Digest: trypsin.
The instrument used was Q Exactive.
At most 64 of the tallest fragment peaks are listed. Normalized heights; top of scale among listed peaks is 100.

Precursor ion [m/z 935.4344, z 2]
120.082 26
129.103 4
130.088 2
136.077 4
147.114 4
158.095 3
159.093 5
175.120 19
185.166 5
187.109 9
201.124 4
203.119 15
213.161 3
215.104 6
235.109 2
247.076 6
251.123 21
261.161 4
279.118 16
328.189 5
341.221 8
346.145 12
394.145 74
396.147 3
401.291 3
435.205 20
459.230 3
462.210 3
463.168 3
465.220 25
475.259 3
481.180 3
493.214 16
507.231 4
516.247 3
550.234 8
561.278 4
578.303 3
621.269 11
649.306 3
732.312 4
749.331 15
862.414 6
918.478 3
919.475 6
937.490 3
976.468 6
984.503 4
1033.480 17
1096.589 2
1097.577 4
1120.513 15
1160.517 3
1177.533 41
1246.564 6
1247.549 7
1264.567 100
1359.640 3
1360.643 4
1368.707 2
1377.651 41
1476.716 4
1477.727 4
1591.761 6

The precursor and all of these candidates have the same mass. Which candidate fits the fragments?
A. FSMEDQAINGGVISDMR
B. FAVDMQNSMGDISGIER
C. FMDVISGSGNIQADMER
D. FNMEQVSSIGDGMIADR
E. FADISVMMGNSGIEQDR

C, that is, FMDVISGSGNIQADMER.

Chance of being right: 99%
Explained peaks: 120.082 [imm. F], 158.095 [y1-NH3], 175.120 [y1], 185.166 [internal VI-CO], 187.109 [internal DV-CO], 201.124 [internal IS], 213.161 [internal VI], 215.104 [internal DV], 247.076 [internal MD], 251.123 [a2], 279.118 [b2], 328.189 [internal DVI], 346.145 [internal MDV], 394.145 [b3], 435.205 [y3], 459.230 [internal MDVI], 465.220 [a4], 493.214 [b4], 550.234 [y4], 621.269 [y5], 749.331 [y6], 862.414 [y7], 1033.480 [y9], 1120.513 [y10], 1160.517 [y11-NH3], 1177.533 [y11], 1246.564 [y12-H2O], 1247.549 [y12-NH3], 1264.567 [y12], 1359.640 [y13-H2O], 1360.643 [y13-H2O iso1], 1377.651 [y13], 1476.716 [y14], 1477.727 [y14 iso1], 1591.761 [y15]